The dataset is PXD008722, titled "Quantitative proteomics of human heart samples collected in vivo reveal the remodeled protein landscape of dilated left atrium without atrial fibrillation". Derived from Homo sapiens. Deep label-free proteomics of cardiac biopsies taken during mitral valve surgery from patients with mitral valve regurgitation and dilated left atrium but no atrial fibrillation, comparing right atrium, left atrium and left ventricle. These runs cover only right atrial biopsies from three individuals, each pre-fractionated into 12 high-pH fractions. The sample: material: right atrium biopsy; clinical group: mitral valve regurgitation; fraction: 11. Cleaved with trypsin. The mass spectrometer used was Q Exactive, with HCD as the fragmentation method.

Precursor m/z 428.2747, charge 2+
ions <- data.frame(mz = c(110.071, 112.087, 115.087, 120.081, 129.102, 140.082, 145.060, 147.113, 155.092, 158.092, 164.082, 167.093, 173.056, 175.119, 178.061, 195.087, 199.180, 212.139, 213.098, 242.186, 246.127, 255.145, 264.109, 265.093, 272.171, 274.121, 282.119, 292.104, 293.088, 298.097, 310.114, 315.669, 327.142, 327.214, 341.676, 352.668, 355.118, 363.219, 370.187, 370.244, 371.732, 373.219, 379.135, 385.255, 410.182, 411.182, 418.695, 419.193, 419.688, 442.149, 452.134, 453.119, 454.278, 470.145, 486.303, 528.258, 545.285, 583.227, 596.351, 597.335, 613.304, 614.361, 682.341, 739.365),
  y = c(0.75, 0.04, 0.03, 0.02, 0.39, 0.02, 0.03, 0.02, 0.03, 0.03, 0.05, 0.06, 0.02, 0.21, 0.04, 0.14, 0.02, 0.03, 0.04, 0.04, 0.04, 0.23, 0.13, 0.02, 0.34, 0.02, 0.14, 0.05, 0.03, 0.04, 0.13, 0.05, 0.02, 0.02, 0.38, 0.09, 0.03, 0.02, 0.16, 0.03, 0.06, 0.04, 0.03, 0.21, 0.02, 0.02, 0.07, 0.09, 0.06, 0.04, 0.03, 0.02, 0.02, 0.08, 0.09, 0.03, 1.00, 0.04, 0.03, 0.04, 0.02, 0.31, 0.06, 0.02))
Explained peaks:
272.171 y2
614.361 y5
255.145 y2-NH3
175.119 y1
486.303 y4
371.732 y6++
373.219 y3
112.087 imm. R-NH3
242.186 b2
597.335 y5-NH3
158.092 y1-NH3
596.351 y5-H2O
370.244 b3
363.219 y6-NH3++
Sequence: LKQITPR
Conf.: high
Molecular formula: C38H70N12O10 | Error: +1.2 ppm | Share of listed intensity explained: 23% | From protein: Acyl-coenzyme A thioesterase 11 (ACOT11, Q8WXI4) | Location: 160-166 | Species: Homo sapiens | Order not fixed by the main ion series: none